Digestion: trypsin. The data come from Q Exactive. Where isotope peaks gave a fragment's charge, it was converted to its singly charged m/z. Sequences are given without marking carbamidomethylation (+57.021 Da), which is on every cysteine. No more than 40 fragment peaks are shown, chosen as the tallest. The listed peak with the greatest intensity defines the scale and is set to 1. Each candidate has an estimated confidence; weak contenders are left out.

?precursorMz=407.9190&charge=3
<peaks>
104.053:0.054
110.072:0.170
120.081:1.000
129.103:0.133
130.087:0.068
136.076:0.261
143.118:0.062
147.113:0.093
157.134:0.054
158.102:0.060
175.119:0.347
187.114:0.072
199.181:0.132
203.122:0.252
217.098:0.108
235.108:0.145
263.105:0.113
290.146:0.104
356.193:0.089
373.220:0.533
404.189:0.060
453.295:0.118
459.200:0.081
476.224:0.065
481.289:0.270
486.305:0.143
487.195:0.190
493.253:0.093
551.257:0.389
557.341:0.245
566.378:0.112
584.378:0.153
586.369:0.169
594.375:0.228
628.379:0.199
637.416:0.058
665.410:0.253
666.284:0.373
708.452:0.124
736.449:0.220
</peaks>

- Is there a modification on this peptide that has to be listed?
  Negative.

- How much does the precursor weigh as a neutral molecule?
  Subtract 1.00728 from the m/z and multiply the result by 3: 1220.735 Da.

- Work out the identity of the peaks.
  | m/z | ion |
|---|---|
| 175.119 | y(1) |
| 373.220 | y(3) |
| 187.114 | y(3)(2+) |
| 486.305 | y(4) |
| 557.341 | y(5) |
| 628.379 | y(6) |
| 481.289 | b(5) |
| 594.375 | b(6) |
| 665.410 | b(7) |
| 736.449 | b(8) |
| 356.193 | y(3)-NH3 |
| 453.295 | a(5) |
| 566.378 | a(6) |
| 637.416 | a(7) |
| 708.452 | a(8) |

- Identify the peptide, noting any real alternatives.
  ARPGVLAALPTR (99%)

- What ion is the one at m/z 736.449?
  That's b(8) at m/z 736.449, in other words the first 8 residues (ARPGVLAA), charge 1+.

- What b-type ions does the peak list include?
  b5, b6, b7 and b8.